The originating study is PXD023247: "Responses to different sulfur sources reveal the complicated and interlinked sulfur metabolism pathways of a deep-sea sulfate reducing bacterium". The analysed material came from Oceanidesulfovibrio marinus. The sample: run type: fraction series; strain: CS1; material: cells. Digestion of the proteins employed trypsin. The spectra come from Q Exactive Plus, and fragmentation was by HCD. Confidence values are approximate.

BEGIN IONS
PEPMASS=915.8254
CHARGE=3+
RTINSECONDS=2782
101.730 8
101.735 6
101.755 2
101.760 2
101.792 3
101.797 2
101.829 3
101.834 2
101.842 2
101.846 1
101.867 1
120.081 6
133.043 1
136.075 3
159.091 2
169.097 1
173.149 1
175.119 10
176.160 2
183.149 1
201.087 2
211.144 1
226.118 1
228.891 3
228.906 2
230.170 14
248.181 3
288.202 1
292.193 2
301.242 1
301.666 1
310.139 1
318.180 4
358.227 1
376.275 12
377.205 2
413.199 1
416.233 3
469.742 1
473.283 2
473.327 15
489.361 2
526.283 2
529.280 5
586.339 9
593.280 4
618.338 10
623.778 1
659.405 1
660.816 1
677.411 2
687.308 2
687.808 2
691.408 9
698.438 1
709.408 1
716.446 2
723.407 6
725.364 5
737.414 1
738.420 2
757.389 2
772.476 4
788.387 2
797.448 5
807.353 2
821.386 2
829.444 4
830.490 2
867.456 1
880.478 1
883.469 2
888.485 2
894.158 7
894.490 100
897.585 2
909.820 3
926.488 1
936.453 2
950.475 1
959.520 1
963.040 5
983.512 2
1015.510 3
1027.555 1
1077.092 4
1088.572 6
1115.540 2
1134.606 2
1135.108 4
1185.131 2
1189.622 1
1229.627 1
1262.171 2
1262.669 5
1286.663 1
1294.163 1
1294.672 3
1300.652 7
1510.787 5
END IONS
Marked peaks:
ion	m/z
y1 +R	175.119
y2 +I	288.202
y6	716.446
y7 +N	830.490
y9 +EE	1088.572
y11 +PD	1300.652
y13 +PL	1510.787
y15²⁺ +GK[TMT6plex]	963.040
y16²⁺ +E	1027.555
y17²⁺ +V	1077.092
y18²⁺ +D	1134.606
y19²⁺ +T	1185.131
b1 +[TMT6plex]-M[Oxidation]	377.205
b3 +TD	593.280
b5 +VE	821.386
b7²⁺ +GK[TMT6plex]	618.338
b9²⁺ +PL	723.407
b11²⁺ +PD	829.444
b14²⁺ +EEN	1015.510
b18²⁺	1229.627
b3-CH4SO	529.280
b5-CH4SO	757.389
parent-CH4SO³⁺	894.490
parent-H2O³⁺	909.820
imm. F	120.081
intact tag	230.170
y18²⁺ isotope	1135.108
Possible identities:
  [TMT6plex]-M[Oxidation]TDVEGK[TMT6plex]PLPDEENPFAIIR: 99%
Mods: a TMT 6/10/11-plex tag on the N-terminus, oxidation on M1 and a TMT 6/10/11-plex tag on K7
Calculated monoisotopic mass: 2744.4461 Da
Matched intensity: 52%
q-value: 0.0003
Neutral mass: 2744.454 Da